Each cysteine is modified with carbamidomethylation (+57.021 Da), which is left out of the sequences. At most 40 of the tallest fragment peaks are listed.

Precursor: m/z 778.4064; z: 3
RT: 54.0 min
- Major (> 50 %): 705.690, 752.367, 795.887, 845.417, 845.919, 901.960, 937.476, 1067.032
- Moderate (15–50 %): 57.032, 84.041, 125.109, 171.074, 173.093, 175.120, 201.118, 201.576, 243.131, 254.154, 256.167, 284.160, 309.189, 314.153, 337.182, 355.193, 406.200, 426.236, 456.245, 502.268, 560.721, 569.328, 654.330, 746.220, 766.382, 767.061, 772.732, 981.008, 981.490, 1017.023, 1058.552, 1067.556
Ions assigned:
- y1+ +R, 175.120
- y13++, 752.367
- y14++ +S, 795.887
- y15++ +V, 845.417
- y16++ +I, 901.960
- y17++ +A, 937.476
- y18++ +S, 981.008
- y20++ +TA, 1067.032
- b3-H2O+, 284.160
- b4-H2O+, 355.193
- precursor-NH3+++, 772.732
- y15++ 13C, 845.919
Interpretation: LSTASAIVSGTVLGTHDDNRYR (0.90)
PTMs: none; Theoretical neutral mass: 2332.1771 Da; Precursor error: +8.7 ppm; Backbone bonds with an ion: 8 of 21; Protein match: Leucine aminopeptidase 3 (L484_002874, W9RX96); Order not shown by the fragments: L1-S2, T3-A4, G10-Y21

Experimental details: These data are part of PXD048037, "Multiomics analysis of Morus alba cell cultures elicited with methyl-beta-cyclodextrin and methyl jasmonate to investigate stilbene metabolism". Taxonomy: Morus alba. The sample: material: suspension culture cells; extract: total protein, phenol extraction, tryptic digest; time: 24 h. Proteolysis was carried out with trypsin. Measured on 6550 iFunnel Q-TOF LC/MS (CID).